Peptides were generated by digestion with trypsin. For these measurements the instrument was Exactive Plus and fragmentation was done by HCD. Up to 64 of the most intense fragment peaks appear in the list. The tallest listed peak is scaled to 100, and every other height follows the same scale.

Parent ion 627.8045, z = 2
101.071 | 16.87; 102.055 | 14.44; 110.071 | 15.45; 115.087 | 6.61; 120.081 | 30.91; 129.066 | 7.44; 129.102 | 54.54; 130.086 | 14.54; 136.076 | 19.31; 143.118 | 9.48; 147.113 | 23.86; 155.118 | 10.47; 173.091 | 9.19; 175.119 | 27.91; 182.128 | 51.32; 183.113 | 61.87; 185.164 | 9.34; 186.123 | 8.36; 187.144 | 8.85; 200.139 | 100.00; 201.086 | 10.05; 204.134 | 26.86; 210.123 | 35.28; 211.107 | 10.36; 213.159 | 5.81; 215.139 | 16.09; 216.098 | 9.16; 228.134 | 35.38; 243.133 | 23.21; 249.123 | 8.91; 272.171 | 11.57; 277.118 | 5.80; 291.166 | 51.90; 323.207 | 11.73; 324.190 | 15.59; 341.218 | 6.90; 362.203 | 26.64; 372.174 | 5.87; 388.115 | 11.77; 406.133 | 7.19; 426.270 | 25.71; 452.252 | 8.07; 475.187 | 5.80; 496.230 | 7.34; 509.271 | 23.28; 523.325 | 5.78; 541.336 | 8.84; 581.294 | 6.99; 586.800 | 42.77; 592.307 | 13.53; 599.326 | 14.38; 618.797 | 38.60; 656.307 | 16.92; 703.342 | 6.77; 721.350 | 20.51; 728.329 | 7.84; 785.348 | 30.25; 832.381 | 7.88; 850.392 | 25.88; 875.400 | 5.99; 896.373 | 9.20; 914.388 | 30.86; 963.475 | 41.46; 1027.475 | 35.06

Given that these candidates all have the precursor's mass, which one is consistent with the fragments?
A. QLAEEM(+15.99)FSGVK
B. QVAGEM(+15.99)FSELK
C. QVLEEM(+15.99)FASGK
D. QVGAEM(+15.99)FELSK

The answer is C, QVLEEM(+15.99)FASGK. Counting the matched b and y ions gives 1 for A, 3 for B, 11 for C and 3 for D.

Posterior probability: 99%
Annotation: 101.071 a1, 102.055 Imm-E, 120.081 Imm-F, 129.102 y1-H2O, 130.086 y1-NH3, 147.113 y1, 185.164 int VL-CO, 186.123 y2-H2O, 200.139 a2, 204.134 y2, 210.123 b2-H2O, 211.107 b2-NH3, 213.159 int VL, 215.139 int LE-CO, 216.098 int ASG, 228.134 b2, 243.133 int LE, 291.166 y3, 323.207 b3-H2O, 324.190 b3-NH3, 341.218 b3, 362.203 y4, 372.174 int LEE, 452.252 b4-H2O, 509.271 y5, 581.294 b5-H2O, 592.307 y6-CH4SO, 618.797 p-H2O(2+), 656.307 y6, 721.350 y7-CH4SO, 728.329 b6-H2O, 785.348 y7, 850.392 y8-CH4SO, 875.400 b7-H2O, 896.373 y8-H2O, 914.388 y8, 963.475 y9-CH4SO, 1027.475 y9